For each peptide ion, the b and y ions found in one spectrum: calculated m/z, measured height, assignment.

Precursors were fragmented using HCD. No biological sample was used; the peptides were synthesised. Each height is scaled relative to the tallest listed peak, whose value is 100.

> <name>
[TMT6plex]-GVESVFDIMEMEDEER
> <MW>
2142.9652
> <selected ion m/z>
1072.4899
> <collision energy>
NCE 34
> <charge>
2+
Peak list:
175.12 (47) = y1
287.19 (27) = b1
304.16 (43) = y2
386.26 (35) = b2
433.20 (74) = y3
515.30 (55) = b3
548.23 (27) = y4
602.33 (42) = b4
677.27 (6) = y5
701.40 (44) = b5
808.31 (32) = y6
848.47 (22) = b6
963.50 (100) = b7
1068.40 (15) = y8
1076.58 (29) = b8
1181.48 (57) = y9
1207.62 (12) = b9
1296.51 (11) = y10
1336.67 (14) = b10
1443.58 (13) = y11
1467.71 (4) = b11
1542.65 (4) = y12
1629.68 (9) = y13
1711.78 (6) = b13

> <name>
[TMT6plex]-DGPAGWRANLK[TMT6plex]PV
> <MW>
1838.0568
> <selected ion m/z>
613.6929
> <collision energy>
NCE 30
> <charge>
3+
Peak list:
215.14 (45) = y2
345.20 (64) = b1
402.22 (9) = b2
485.26 (27) = b7++
570.31 (18) = b4
572.40 (18) = y3
627.33 (36) = b5
719.43 (9) = y11++
747.94 (100) = y12++
870.56 (18) = y6

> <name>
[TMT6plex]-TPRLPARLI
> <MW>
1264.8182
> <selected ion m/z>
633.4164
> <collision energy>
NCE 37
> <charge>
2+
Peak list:
132.10 (6) = y1
245.19 (11) = y2
331.22 (75) = b1
349.23 (5) = b4++
401.29 (6) = y3
419.78 (4) = y7++
433.28 (5) = b6++
468.31 (53) = y8++
511.33 (100) = b7++
567.87 (43) = b8++
569.38 (57) = y5
584.37 (15) = b3
682.46 (23) = y6
838.56 (4) = y7
865.55 (8) = b6
935.61 (18) = y8

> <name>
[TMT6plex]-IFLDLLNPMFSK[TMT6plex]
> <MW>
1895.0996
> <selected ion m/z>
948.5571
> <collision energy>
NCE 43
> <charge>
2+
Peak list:
343.25 (97) = b1
376.28 (27) = y1
463.31 (28) = y2
490.32 (45) = b2
603.41 (13) = b3
610.38 (17) = y3
718.43 (100) = b4
741.42 (5) = y4
831.52 (22) = b5
838.47 (28) = y5
944.60 (9) = b6
952.51 (5) = y6
1058.64 (7) = b7
1065.60 (2) = y7

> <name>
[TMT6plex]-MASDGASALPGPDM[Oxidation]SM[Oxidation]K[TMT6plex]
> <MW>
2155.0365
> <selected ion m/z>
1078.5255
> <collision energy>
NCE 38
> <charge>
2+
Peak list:
361.21 (47) = b1
376.28 (33) = y1
432.25 (32) = b2
519.28 (16) = b3
523.31 (7) = y2
610.34 (7) = y3
634.31 (100) = b4
691.33 (21) = b5
757.38 (2) = y4
762.37 (34) = b6
819.39 (1) = y14++
849.40 (52) = b7
920.43 (88) = b8
1026.48 (1) = y7
1033.52 (91) = b9
1123.53 (9) = y8
1130.57 (2) = b10
1187.59 (5) = b11

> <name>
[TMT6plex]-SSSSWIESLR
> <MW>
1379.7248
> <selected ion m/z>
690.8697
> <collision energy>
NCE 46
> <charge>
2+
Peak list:
175.12 (100) = y1
288.20 (13) = y2
317.20 (19) = b1
375.24 (35) = y3
404.23 (16) = b2
491.27 (33) = b3
504.28 (10) = y4
578.30 (99) = b4
617.36 (6) = y5
764.38 (54) = b5
803.44 (5) = y6
877.46 (13) = b6
890.47 (5) = y7
977.51 (3) = y8
1006.50 (6) = b7
1064.54 (5) = y9
1093.54 (2) = b8

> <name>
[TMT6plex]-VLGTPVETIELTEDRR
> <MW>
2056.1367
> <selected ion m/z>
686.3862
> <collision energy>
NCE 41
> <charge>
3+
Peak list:
166.11 (55) = y2++
175.12 (40) = y1
223.63 (9) = y3++
329.24 (26) = b1
331.22 (22) = y2
338.67 (3) = y5++
395.21 (9) = y6++
442.32 (14) = b2
446.25 (1) = y3
459.74 (2) = y7++
499.34 (28) = b3
516.28 (3) = y8++
566.80 (6) = y9++
600.39 (100) = b4
631.32 (3) = y10++
676.34 (4) = y5
729.38 (15) = y12++
789.42 (3) = y6
796.51 (20) = b6
808.42 (4) = y14++
864.96 (7) = y15++
918.46 (3) = y7
925.56 (16) = b7
942.02 (2) = b15++
1026.60 (9) = b8
1031.55 (1) = y8
1268.73 (1) = b10
1726.93 (1) = b14

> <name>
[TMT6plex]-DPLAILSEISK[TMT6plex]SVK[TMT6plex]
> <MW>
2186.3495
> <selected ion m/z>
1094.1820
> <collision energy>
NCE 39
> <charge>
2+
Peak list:
345.20 (100) = b1
376.28 (45) = y1
442.25 (12) = b2
475.34 (10) = y2
555.33 (18) = b3
562.38 (14) = y3
626.37 (50) = b4
739.46 (37) = b5
813.50 (12) = b11++
852.54 (20) = b6
857.01 (12) = b12++
922.09 (67) = y13++
1006.67 (23) = y5
1119.75 (13) = y6
1335.82 (11) = y8
1448.91 (12) = y9

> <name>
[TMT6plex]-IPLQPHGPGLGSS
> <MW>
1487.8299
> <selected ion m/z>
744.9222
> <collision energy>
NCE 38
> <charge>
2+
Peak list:
193.08 (2) = y2
343.25 (83) = b1
363.19 (3) = y4
440.31 (6) = b2
458.28 (100) = b6++
486.80 (18) = b7++
517.26 (22) = y6
535.32 (2) = b8++
553.39 (23) = b3
563.83 (20) = b9++
574.28 (23) = y7
620.37 (7) = b10++
648.88 (5) = b11++
681.45 (73) = b4
711.34 (8) = y8
778.50 (2) = b5
808.39 (17) = y9
915.56 (13) = b6
972.58 (5) = b7
1146.59 (14) = y12

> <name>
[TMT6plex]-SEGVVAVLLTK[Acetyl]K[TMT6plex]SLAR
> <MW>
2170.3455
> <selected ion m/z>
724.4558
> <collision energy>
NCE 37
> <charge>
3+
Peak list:
175.12 (71) = y1
246.16 (15) = y2
317.20 (15) = b1
446.24 (23) = b2
503.27 (20) = b3
537.85 (27) = y7++
594.39 (26) = y8++
602.33 (54) = b4
700.46 (15) = y10++
701.40 (54) = b5
735.98 (19) = y11++
772.44 (100) = b6
785.52 (17) = y12++
803.53 (24) = y5
863.56 (42) = y14++
871.51 (73) = b7
928.08 (27) = y15++
963.61 (15) = b14++
973.64 (19) = y6
984.59 (30) = b8
999.12 (50) = b15++
1074.68 (33) = y7
1187.77 (35) = y8
1300.85 (23) = y9

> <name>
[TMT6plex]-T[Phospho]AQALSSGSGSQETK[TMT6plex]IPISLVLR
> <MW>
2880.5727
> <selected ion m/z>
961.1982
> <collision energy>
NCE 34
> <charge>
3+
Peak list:
175.12 (48) = y1
288.20 (9) = y2
387.27 (10) = y3
411.18 (56) = b1
482.22 (9) = b2
500.36 (6) = y4
587.39 (15) = y5
610.28 (22) = b3
634.44 (7) = y9++
684.96 (49) = y10++
749.48 (11) = y11++
794.40 (18) = b5
797.52 (99) = y7
813.51 (10) = y12++
857.03 (7) = y13++
881.43 (5) = b6
885.54 (15) = y14++
910.61 (18) = y8
929.05 (100) = y15++
957.56 (20) = y16++
986.49 (14) = b15++
1001.08 (20) = y17++
1043.04 (25) = b16++
1044.60 (44) = y18++
1101.14 (35) = y19++
1136.66 (37) = y20++
1200.69 (13) = y21++
1236.21 (38) = y22++
1297.70 (6) = b21++
1368.91 (5) = y10

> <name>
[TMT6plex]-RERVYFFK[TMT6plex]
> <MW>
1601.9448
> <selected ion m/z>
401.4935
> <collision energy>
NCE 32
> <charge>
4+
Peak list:
193.64 (2) = b1++
224.48 (8) = b3+++
257.50 (4) = b4+++
262.18 (3) = y2++
311.85 (13) = b5+++
336.21 (7) = b3++
360.88 (13) = b6+++
376.28 (100) = y1
385.75 (4) = b4++
409.90 (5) = b7+++
466.78 (2) = y5++
467.28 (16) = b5++
515.31 (1) = b2
523.34 (50) = y2
540.81 (18) = b6++
544.83 (2) = y6++
609.35 (3) = y7++
614.35 (4) = b7++
670.41 (6) = y3
671.42 (2) = b3
833.48 (2) = y4